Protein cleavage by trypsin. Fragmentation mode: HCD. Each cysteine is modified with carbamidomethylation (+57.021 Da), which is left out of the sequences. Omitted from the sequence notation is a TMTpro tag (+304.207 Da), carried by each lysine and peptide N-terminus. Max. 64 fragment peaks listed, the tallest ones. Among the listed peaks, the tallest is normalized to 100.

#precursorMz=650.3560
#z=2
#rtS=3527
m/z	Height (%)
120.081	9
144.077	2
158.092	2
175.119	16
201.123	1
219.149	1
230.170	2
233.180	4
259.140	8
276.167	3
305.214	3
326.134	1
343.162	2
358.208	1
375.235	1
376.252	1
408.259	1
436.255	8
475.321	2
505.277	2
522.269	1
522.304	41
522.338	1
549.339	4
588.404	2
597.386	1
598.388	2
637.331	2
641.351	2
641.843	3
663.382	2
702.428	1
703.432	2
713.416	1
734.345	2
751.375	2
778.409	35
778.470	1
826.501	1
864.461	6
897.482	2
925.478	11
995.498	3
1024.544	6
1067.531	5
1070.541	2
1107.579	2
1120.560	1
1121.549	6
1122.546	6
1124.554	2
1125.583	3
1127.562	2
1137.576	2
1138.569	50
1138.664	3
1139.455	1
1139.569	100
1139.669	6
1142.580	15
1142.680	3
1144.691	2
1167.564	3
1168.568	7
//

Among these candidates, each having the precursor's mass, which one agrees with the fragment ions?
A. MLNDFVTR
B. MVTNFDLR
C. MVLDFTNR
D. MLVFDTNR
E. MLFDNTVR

A, MLNDFVTR. Matched b and y fragment ions: 13 for A, 5 for B, 4 for C, 6 for D and 8 for E.

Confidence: secure
Fragment matches:
522.304,y4
778.409,b4
175.119,y1
925.478,b5
120.081,immonium F
436.255,b1
259.140,y2-NH3
1024.544,b6
864.461,y7
549.339,b2
305.214,cleaved tag
641.843,prec-NH3++
276.167,y2
158.092,y1-NH3
734.345,y6-NH3
637.331,y5
663.382,b3
641.351,prec-H2O++
343.162,internal LND
1107.579,b7-H2O
751.375,y6
505.277,y4-NH3
897.482,a5
375.235,y3
358.208,y3-NH3
201.123,internal VT
408.259,a1